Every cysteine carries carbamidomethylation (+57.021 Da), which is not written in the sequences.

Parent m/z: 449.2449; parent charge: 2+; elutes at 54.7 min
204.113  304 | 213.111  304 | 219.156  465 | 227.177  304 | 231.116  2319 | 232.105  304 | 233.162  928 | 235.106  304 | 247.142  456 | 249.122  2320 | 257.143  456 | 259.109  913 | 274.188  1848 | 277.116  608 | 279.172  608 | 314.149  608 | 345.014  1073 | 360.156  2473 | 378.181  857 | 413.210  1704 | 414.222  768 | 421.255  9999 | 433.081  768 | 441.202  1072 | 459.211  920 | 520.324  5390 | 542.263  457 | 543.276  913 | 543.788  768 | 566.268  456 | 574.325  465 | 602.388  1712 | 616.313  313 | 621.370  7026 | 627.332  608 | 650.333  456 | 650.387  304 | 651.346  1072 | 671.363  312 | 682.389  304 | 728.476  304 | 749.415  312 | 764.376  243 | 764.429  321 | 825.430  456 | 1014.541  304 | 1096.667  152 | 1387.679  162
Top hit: EFTVFVR [probable]
Chemical formula: C43H64N10O11
Theoretical neutral mass: 896.4756 Da
Precursor error: -0.4 ppm
Intensity explained: 56%
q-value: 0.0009
Observed mass: 896.475 Da
Order not fixed by the main ion series: E1-F2, V6-R7
Identified fragments:
204.113  304 unknown | 213.111  304 unknown | 219.156  465 unknown | 227.177  304 unknown | 231.116  2319 unknown | 232.105  304 unknown | 233.162  928 unknown | 235.106  304 unknown | 247.142  456 internal VF | 249.122  2320 a2 | 257.143  456 unknown | 259.109  913 b2-H2O | 274.188  1848 y2 | 277.116  608 b2 | 279.172  608 unknown | 314.149  608 unknown | 345.014  1073 unknown | 360.156  2473 b3-H2O | 378.181  857 unknown | 413.210  1704 unknown | 414.222  768 unknown | 421.255  9999 y3 | 433.081  768 unknown | 441.202  1072 unknown | 459.211  920 unknown | 520.324  5390 y4 | 542.263  457 unknown | 543.276  913 unknown | 543.788  768 unknown | 566.268  456 unknown | 574.325  465 unknown | 602.388  1712 unknown | 616.313  313 unknown | 621.370  7026 y5 | 627.332  608 unknown | 650.333  456 unknown | 650.387  304 unknown | 651.346  1072 unknown | 671.363  312 unknown | 682.389  304 unknown | 728.476  304 unknown | 749.415  312 unknown | 764.376  243 unknown | 764.429  321 unknown | 825.430  456 unknown | 1014.541  304 unknown | 1096.667  152 unknown | 1387.679  162 unknown

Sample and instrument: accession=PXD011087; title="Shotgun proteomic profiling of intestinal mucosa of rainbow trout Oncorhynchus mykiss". Taxonomy: Oncorhynchus mykiss. Recorded for this sample: material: posterior intestinal mucosa; treatment: mock exposure (sterile tryptic soya broth); time: 3 days post exposure; extract: FASP tryptic digest. The digestion used trypsin. Spectrometer: TripleTOF 5600.